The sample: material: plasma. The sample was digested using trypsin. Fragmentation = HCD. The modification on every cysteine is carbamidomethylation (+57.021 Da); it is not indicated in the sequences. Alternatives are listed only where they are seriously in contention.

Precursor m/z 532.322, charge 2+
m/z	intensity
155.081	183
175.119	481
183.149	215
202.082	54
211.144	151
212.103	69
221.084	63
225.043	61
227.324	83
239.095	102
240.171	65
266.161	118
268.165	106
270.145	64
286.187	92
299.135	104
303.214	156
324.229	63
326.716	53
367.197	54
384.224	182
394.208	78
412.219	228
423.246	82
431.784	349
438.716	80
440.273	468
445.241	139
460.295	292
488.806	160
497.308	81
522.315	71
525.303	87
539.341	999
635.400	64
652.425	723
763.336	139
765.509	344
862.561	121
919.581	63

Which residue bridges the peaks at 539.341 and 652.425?
The spacing comes out at 113.084. That corresponds to leucine or isoleucine (L/I), residue mass 113.084.

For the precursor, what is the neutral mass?
A neutral mass of 1062.629 Da follows from (m/z − 1.00728) × 2.

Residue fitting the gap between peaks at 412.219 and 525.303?
The separation is 113.084, consistent with leucine or isoleucine (L/I) at residue mass 113.084.

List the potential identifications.
  SGGPLIVHKR (confident)

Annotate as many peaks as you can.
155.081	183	int. GP
175.119	481	y1
183.149	215	int. PL-28
202.082	54	b3
211.144	151	int. PL
212.103	69	int. GGP
221.084	63	none
225.043	61	none
227.324	83	none
239.095	102	none
240.171	65	none
266.161	118	int. HK
268.165	106	int. GPL
270.145	64	none
286.187	92	y2-17
299.135	104	b4
303.214	156	y2
324.229	63	int. PLI
326.716	53	y5(2+)
367.197	54	none
384.224	182	a5
394.208	78	b5-18
412.219	228	b5
423.246	82	y3-17
431.784	349	y7(2+)
438.716	80	none
440.273	468	y3
445.241	139	none
460.295	292	y8(2+)
488.806	160	y9(2+)
497.308	81	a6
522.315	71	y4-17
525.303	87	b6
539.341	999	y4
635.400	64	y5-17
652.425	723	y5
763.336	139	none
765.509	344	y6
862.561	121	y7
919.581	63	y8

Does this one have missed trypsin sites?
1 found, after K9.

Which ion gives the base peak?
m/z 539.341, ion y4, the last 4 residues (VHKR), charge 1+.